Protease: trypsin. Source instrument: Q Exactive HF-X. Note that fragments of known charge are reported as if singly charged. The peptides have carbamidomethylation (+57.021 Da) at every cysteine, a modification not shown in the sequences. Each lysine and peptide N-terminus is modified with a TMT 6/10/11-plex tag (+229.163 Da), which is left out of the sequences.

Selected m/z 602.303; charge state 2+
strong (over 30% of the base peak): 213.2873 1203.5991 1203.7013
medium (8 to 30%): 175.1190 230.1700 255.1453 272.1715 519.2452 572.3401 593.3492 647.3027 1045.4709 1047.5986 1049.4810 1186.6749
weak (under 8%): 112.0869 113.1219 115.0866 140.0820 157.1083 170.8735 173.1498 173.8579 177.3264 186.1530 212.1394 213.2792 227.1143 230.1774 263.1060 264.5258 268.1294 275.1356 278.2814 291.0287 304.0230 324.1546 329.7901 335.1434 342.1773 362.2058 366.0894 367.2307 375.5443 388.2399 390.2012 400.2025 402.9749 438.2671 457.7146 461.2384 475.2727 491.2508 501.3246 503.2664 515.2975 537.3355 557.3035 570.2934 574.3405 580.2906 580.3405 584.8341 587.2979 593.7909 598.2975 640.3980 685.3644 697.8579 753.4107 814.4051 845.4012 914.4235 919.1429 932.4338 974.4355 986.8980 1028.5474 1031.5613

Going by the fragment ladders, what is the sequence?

For precursor m/z 602.303 and charge 2+: neutral mass 1202.591 Da.

The y series goes from the C-terminus, and its starting value is water plus a proton (19.018):
y1 175.1190: +156.1012 = R
y2 272.1715: +97.0525 = P
y 557.3035: +285.1320 = a gap, perhaps E + R, or V + W
y 685.3644: +128.0609 = Q
y 814.4051: +129.0407 = E
Spacing between the final y ion and MH+: 389.19 = C(+57.02) with the terminal +229.16

The b ions, taken from the N-terminus, build up from a proton (1.007):
b1 390.2012: +389.1939 = C(+57.02) with the terminal +229.16
b2 519.2452: +129.0440 = E
b3 647.3027: +128.0575 = Q
b5 845.4012: +198.0985 = a gap, perhaps P + T
b6 932.4338: +87.0326 = S
Remainder from the last b ion to MH+ minus water: 253.15 = a gap, perhaps P + R

Putting the steps together: CEQ<gap 198.0985>SPR. This is not a full sequence.

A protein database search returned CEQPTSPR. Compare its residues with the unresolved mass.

PT weighs 198.100, for the gap of 198.0985.
Whole peptide: calculated 1202.592 Da, measured 1202.591.

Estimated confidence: almost certain
Fragment assignments:
175.1190 y1
272.1715 y2
557.3035 y5
685.3644 y6
814.4051 y7
390.2012 b1
519.2452 b2
647.3027 b3
845.4012 b5
932.4338 b6
157.1083 y1-18
255.1453 y2-17
342.1773 y3-17
914.4235 b6-18
362.2058 a1
491.2508 a2
593.7909 parent-17^2
1203.5991 parent
112.0869 imm(R-17)
230.1700 cleaved tag